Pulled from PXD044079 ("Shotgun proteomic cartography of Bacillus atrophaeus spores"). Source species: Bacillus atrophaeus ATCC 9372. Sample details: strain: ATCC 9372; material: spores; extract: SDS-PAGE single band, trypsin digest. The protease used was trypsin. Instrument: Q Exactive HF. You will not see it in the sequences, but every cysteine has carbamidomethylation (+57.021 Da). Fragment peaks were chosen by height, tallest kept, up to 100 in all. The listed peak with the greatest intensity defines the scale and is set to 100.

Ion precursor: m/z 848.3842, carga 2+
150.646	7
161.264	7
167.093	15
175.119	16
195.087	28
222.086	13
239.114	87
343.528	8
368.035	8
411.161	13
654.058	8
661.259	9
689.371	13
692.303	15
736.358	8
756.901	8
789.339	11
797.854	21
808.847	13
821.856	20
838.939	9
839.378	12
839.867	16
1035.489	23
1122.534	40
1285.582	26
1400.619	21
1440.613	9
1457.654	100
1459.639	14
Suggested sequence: THGDYSTNMAMQLAR - confident, 99%
Chemical formula: C69H110N22O24S2
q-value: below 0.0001
Source protein: Arginine--tRNA ligase (argS, A0ABN3ZG68)
Location: 42-56
Organism: Bacillus atrophaeus
Precursor neutral mass: 1694.754 Da
Peak annotations: {"167.093": "int(HG-CO)", "175.119": "y1", "195.087": "int(HG)", "239.114": "b2", "411.161": "b4", "661.259": "b6", "689.371": "y6", "692.303": "y12-NH3++", "789.339": "y14-NH3++", "797.854": "y14++", "839.378": "precursor-H2O++", "839.867": "precursor-NH3++", "1035.489": "y9", "1122.534": "y10", "1285.582": "y11", "1400.619": "y12", "1440.613": "y13-NH3", "1457.654": "y13"}